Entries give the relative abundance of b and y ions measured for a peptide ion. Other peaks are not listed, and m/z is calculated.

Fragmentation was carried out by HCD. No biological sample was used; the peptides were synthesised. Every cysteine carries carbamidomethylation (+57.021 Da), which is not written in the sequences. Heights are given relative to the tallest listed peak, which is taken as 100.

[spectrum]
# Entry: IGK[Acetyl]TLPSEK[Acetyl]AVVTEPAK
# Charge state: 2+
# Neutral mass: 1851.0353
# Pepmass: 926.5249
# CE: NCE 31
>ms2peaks
- 147.113	2 = y1
- 315.203	16 = y3
- 341.218	29 = b3
- 442.266	14 = b4
- 545.293	8 = y5
- 644.361	11 = y6
- 649.354	9 = y12++
- 743.430	4 = y7
- 814.467	3 = y8
- 984.572	7 = y9
- 1200.647	3 = y11
- 1297.700	100 = y12
- 1410.784	12 = y13
- 1511.832	7 = y14

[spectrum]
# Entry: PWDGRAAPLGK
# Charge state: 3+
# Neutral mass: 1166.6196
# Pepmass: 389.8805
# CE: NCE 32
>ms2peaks
- 147.113	52 = y1
- 204.134	100 = y2
- 207.639	2 = y4++
- 284.139	16 = b2
- 306.648	6 = b5++
- 317.218	7 = y3
- 342.167	7 = b6++
- 377.685	87 = b7++
- 385.238	55 = y8++
- 399.166	10 = b3
- 414.271	24 = y4
- 426.212	22 = b8++
- 442.751	33 = y9++
- 482.754	1 = b9++
- 485.308	3 = y5
- 511.264	1 = b10++
- 535.791	56 = y10++
- 556.345	4 = y6
- 612.289	3 = b5
- 683.326	4 = b6
- 754.363	42 = b7
- 769.468	7 = y8
- 851.416	2 = b8
- 884.495	14 = y9

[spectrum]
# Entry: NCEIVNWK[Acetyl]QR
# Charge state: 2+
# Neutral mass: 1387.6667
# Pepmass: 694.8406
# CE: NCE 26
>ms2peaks
- 175.119	8 = y1
- 275.081	54 = b2
- 303.178	12 = y2
- 404.123	61 = b3
- 473.283	24 = y3
- 517.208	34 = b4
- 616.276	13 = b5
- 637.819	5 = y9++
- 659.362	27 = y4
- 730.319	3 = b6
- 773.405	88 = y5
- 872.474	100 = y6
- 916.398	4 = b7
- 985.558	45 = y7
- 1114.600	54 = y8

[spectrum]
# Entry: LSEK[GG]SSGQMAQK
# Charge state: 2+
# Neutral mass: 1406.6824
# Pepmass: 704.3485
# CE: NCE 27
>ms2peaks
- 147.113	23 = y1
- 275.171	18 = y2
- 346.208	30 = y3
- 477.249	22 = y4
- 539.769	29 = y9++
- 572.304	41 = b4
- 604.290	28 = y10++
- 647.806	77 = y11++
- 659.336	16 = b5
- 662.329	16 = y6
- 749.361	25 = y7
- 836.393	100 = y8
- 1078.531	31 = y9
- 1133.526	20 = b10
- 1261.584	24 = b11

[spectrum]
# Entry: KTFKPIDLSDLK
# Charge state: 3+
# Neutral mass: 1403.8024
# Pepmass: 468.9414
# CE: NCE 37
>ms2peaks
- 147.113	81 = y1
- 230.150	3 = b2
- 260.197	100 = y2
- 375.224	16 = y3
- 377.218	10 = b3
- 415.742	3 = b7++
- 450.755	3 = y8++
- 462.256	29 = y4
- 505.313	16 = b4
- 514.803	3 = y9++
- 575.340	23 = y5
- 690.367	29 = y6
- 803.451	10 = y7
- 830.477	3 = b7
- 900.504	39 = y8

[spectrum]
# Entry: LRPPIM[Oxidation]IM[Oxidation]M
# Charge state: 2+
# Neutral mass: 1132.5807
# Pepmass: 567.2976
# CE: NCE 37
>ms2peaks
- 150.058	13 = y1
- 232.653	6 = b4++
- 270.192	67 = b2
- 289.195	6 = b5++
- 297.094	46 = y2
- 362.712	95 = b6++
- 367.245	5 = b3
- 410.178	8 = y3
- 419.254	13 = b7++
- 464.298	3 = b4
- 492.772	3 = b8++
- 577.382	78 = b5
- 724.417	100 = b6
- 837.502	29 = b7
- 864.403	11 = y7
- 984.537	3 = b8

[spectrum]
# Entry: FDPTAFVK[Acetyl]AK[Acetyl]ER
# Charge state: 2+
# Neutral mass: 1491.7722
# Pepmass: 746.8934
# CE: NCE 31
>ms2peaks
- 175.119	9 = y1
- 263.103	9 = b2
- 304.162	6 = y2
- 407.743	3 = y6++
- 461.203	2 = b4
- 474.267	13 = y3
- 481.277	5 = y7++
- 516.795	2 = y8++
- 532.240	13 = b5
- 545.304	37 = y4
- 615.846	59 = y10++
- 679.309	6 = b6
- 715.410	67 = y5
- 778.377	3 = b7
- 814.478	62 = y6
- 961.547	100 = y7
- 1032.584	64 = y8
- 1133.631	30 = y9
- 1230.684	27 = y10
- 1345.711	1 = y11

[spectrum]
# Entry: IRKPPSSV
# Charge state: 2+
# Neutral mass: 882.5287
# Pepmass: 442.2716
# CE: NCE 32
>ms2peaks
- 118.086	51 = y1
- 205.118	63 = y2
- 248.174	75 = b4++
- 270.192	47 = b2
- 296.700	32 = b5++
- 340.216	100 = b6++
- 383.732	83 = b7++
- 389.203	60 = y4
- 398.287	85 = b3
- 486.256	54 = y5
- 495.340	39 = b4
- 592.393	26 = b5
- 614.351	25 = y6
- 679.425	44 = b6

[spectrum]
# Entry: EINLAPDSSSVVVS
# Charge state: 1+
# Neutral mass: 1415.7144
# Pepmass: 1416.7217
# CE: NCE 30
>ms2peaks
- 243.134	8 = b2
- 357.177	100 = b3
- 470.261	66 = b4
- 541.298	65 = b5
- 638.351	11 = b6
- 753.378	28 = b7
- 840.410	12 = b8
- 876.431	60 = y9
- 927.442	7 = b9
- 947.468	11 = y10
- 1113.542	6 = b11
- 1212.611	10 = b12

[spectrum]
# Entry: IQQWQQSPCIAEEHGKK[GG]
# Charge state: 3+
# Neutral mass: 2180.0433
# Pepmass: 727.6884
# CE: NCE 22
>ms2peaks
- 242.150	51 = b2
- 370.208	25 = b3
- 556.288	9 = b4
- 583.331	3 = y4
- 641.814	21 = y10++
- 685.330	35 = y11++
- 749.359	29 = y12++
- 812.405	5 = b6
- 813.389	36 = y13++
- 899.437	3 = b7
- 906.428	76 = y14++
- 912.453	5 = y7
- 970.458	100 = y15++
- 1034.487	3 = y16++
- 1282.621	6 = y10

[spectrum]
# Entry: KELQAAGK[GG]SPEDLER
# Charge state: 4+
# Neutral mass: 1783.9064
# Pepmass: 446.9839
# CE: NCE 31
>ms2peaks
- 175.119	25 = y1
- 209.126	3 = y3++
- 250.147	18 = b4++
- 258.145	11 = b2
- 285.666	7 = b5++
- 304.162	28 = y2
- 371.229	25 = b3
- 379.688	12 = y6++
- 417.246	42 = y3
- 423.204	5 = y7++
- 499.287	31 = b4
- 532.273	68 = y4
- 544.273	12 = y8++
- 570.325	51 = b5
- 572.783	11 = y9++
- 608.302	7 = y10++
- 641.362	5 = b6
- 643.820	3 = y11++
- 661.315	16 = y5
- 698.383	5 = b7
- 758.368	96 = y6
- 845.400	100 = y7